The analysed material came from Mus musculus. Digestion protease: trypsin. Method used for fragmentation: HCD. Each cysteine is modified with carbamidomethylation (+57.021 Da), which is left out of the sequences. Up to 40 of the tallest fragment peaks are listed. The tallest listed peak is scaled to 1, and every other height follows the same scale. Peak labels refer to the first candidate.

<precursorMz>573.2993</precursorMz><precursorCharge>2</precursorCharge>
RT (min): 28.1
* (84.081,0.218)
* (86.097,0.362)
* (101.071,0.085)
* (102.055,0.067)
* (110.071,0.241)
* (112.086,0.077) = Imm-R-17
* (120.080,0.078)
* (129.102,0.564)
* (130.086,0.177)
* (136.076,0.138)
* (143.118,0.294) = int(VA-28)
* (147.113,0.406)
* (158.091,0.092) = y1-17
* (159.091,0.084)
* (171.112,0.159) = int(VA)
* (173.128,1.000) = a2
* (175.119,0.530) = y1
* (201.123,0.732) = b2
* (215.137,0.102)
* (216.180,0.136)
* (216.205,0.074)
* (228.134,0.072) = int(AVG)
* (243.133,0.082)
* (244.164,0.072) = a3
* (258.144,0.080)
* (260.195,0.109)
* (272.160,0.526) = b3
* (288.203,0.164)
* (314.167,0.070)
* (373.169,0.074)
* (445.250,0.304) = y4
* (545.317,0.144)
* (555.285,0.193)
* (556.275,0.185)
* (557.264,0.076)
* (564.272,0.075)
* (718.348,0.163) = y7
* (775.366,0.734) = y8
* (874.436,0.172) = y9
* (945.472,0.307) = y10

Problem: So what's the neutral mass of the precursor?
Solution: 1144.584 Da, obtained as 2 × (m/z − 1.00728).

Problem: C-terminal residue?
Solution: That is arginine (R).

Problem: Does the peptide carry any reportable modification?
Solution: No, none to report.

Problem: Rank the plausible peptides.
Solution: TVAVGGTDGNVR 99%

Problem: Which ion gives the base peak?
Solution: At m/z 173.128 the ion is a2, which denotes the first 2 residues (TV), charge 1+, minus CO.

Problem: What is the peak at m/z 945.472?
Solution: You are looking at y10 at m/z 945.472, which corresponds to the last 10 residues (AVGGTDGNVR), charge 1+.

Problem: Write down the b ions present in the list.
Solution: b2 and b3.